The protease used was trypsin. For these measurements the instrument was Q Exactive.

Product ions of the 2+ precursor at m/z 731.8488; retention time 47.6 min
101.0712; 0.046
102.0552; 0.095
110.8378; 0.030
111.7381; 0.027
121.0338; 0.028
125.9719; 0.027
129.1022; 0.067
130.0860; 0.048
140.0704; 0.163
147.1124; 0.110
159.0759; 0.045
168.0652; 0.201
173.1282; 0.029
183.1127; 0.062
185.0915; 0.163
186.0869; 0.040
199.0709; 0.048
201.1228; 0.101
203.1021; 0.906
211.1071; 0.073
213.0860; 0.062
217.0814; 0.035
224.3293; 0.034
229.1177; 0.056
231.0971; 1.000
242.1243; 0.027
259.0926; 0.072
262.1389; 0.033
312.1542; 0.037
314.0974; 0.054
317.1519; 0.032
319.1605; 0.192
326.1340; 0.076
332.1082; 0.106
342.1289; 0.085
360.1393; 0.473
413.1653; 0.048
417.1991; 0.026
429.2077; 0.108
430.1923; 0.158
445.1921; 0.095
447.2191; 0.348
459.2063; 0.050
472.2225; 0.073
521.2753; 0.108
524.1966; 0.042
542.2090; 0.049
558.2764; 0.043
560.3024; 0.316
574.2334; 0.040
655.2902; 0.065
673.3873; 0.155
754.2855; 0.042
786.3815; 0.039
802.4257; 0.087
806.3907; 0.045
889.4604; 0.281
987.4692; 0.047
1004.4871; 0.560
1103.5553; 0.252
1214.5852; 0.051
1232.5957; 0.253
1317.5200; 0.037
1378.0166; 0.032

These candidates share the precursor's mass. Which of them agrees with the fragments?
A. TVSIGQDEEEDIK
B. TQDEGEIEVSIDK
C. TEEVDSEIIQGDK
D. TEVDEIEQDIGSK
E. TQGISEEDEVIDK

Candidate C. b and y ions matched in the spectrum: 2 for A, 2 for B, 15 for C, 6 for D and 2 for E.

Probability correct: 99%
Peak labels: 231.0971 [b2], 203.1021 [a2], 1004.4871 [y9], 360.1393 [b3], 447.2191 [y4], 560.3024 [y5], 889.4604 [y8], 1232.5957 [y11], 1103.5553 [y10], 319.1605 [y3], 430.1923 [y4-NH3], 673.3873 [y6], 147.1124 [y1], 429.2077 [y4-H2O], 332.1082 [int(DSE)], 201.1228 [int(EV-CO)], 102.0552 [imm E], 445.1921 [int(DSEI)], 802.4257 [y7], 342.1289 [b3-H2O], 211.1071 [int(EV-H2O)], 259.0926 [int(EE)], 129.1022 [y1-H2O], 213.0860 [b2-H2O], 229.1177 [int(EV)], 314.0974 [int(DSE-H2O)], 1214.5852 [y11-H2O], 459.2063 [b4], 199.0709 [int(SE-H2O)], 130.0860 [y1-NH3], 987.4692 [y9-NH3], 101.0712 [imm Q], 186.0869 [int(QG)], 574.2334 [b5], 217.0814 [int(SE)], 262.1389 [y2]